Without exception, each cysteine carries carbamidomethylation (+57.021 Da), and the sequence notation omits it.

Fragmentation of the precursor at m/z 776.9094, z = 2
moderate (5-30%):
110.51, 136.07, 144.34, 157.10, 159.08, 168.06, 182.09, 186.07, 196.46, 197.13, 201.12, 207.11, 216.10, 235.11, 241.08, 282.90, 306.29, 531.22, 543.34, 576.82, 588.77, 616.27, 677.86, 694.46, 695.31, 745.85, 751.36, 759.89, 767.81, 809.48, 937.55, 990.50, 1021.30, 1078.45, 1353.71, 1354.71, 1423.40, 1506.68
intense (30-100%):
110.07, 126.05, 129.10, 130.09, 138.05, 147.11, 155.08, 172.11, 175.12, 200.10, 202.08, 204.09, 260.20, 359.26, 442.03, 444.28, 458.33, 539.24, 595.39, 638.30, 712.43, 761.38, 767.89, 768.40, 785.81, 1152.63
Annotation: 147.11 (y1+ +K), 260.20 (y2+ +L), 359.26 (y3+ +V), 458.33 (y4+ +V), 595.39 (y5+ +H), 694.46 (y6+ +V), 809.48 (y7+ +D), 937.55 (y8+ +Q), 1152.63 (y10+ +SQ), 576.82 (y10++), 1353.71 (y12+ +SN), 200.10 (b2+ +QA), 616.27 (b6+), 129.10 (y1-H2O+), 130.09 (y1-NH3+), 182.09 (b2-H2O+), 1078.45 (b10-NH3+), 539.24 (b10-H2O++), 588.77 (b11-H2O++), 638.30 (b12-H2O++), 172.11 (a2+), 767.89 (precursor-H2O++), 768.40 (precursor-NH3++), 159.08 (internal AS), 202.08 (internal SN), 216.10 (internal SQ), 110.07 (imm. H), 1354.71 (y12+ 13C)
Putative IDs:
1. QASNSQQDVHVVLK [99%]
Chemical formula: C65H109N21O23; Matched intensity: 55%; Precursor neutral mass: 1551.804 Da; Order not shown by the fragments: Q1-A2, S3-N4, S5-Q6

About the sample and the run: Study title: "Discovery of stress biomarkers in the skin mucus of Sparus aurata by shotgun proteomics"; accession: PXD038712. The sample originates from Sparus aurata. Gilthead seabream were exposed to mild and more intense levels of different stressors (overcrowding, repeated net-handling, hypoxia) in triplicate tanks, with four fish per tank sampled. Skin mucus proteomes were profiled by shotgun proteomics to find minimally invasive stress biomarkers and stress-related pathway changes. Sample details: material: skin mucus; treatment: hypoxia. The peptides come from proteins digested with trypsin. MS/MS acquired on Q Exactive.